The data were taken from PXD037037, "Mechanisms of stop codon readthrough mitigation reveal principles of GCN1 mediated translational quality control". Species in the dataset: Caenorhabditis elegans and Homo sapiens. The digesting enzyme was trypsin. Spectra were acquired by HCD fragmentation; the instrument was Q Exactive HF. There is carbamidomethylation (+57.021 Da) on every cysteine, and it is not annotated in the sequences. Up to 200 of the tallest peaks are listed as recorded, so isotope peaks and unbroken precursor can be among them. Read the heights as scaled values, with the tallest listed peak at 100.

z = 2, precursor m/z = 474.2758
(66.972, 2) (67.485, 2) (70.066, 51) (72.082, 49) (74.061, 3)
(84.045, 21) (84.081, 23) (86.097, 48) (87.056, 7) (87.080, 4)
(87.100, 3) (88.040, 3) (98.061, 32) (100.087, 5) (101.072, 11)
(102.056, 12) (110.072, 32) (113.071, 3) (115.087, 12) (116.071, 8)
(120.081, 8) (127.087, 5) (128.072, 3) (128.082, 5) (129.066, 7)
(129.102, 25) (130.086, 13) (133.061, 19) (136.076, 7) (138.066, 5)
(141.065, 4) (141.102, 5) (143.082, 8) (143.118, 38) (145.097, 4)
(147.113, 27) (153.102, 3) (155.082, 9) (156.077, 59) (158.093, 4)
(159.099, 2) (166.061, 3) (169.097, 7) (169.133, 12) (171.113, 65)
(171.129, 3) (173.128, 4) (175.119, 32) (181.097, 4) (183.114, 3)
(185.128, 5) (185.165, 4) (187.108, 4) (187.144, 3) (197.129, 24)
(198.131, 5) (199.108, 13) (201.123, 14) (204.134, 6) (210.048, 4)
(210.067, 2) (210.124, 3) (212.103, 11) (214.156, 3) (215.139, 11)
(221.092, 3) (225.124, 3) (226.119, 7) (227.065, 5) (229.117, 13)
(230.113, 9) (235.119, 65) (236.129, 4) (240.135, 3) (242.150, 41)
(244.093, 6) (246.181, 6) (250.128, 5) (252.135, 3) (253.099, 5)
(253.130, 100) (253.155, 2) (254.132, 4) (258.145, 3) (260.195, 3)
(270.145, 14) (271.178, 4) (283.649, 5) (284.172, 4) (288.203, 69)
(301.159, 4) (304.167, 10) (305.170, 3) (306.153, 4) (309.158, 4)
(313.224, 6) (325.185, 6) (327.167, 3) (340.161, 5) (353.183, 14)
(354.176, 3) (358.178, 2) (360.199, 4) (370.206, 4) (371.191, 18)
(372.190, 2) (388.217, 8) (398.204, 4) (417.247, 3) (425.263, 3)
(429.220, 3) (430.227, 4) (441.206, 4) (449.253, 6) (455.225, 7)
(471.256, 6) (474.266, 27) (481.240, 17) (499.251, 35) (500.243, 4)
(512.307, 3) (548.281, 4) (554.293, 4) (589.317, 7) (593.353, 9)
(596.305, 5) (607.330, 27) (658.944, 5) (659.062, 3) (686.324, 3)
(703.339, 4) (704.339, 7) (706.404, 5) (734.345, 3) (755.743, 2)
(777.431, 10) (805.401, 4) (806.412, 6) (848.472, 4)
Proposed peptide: VAAFDRLR
Reliability: tentative
Competing matches: nothing close
Precursor neutral mass: 946.537 Da
Matched peaks:
ion	m/z
y1	175.12
y2	288.20
y5	706.40
y6	777.43
y7	848.47
b2	171.11
b3	242.15
y1-NH3	158.09
y2-NH3	271.18
b2-H2O	153.10
a2	143.12
a3	214.16
V immonium	72.08
L/I immonium	86.10
D immonium	88.04
F immonium	120.08
L/I immonium iso1	87.10